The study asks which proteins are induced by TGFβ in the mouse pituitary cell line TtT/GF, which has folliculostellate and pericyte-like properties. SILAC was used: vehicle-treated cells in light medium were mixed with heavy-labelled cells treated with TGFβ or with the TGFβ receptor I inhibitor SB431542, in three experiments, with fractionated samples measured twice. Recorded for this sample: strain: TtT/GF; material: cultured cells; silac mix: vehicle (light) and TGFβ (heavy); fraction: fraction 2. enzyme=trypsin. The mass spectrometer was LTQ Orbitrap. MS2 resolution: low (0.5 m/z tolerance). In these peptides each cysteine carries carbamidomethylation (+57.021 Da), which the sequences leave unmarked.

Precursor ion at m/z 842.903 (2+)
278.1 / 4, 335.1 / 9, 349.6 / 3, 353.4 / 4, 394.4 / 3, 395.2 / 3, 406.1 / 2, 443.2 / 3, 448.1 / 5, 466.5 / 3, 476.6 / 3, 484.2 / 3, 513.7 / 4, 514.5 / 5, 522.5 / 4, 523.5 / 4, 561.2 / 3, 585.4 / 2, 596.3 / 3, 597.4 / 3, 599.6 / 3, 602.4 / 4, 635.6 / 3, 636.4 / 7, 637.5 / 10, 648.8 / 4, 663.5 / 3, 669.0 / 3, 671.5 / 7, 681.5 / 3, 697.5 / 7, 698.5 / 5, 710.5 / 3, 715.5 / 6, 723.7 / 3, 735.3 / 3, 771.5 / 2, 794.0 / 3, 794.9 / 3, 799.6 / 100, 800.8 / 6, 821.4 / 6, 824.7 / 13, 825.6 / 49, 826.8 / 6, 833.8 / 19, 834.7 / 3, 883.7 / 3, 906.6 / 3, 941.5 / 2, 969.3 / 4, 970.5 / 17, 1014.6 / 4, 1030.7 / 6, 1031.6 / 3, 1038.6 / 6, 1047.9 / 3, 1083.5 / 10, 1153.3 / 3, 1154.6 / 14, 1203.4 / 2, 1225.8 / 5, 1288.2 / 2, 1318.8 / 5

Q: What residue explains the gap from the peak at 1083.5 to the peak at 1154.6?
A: A residue mass of 71.0, that of alanine (A), matches the observed gap of 71.1.

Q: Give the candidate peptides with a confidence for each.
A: CGNQAAIMELDDTLK[+6.0201] (0.99)

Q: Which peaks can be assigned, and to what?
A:
m/z 443.2: b4-NH3
m/z 585.4: b6-NH3
m/z 597.4: y5
m/z 602.4: b6
m/z 710.5: y6
m/z 715.5: b7
m/z 821.4: y7-H2O
m/z 833.8: precursor-H2O++
m/z 970.5: y8
m/z 1083.5: y9
m/z 1154.6: y10
m/z 1225.8: y11
m/z 1318.8: b12

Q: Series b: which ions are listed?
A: b6, b7 and b12.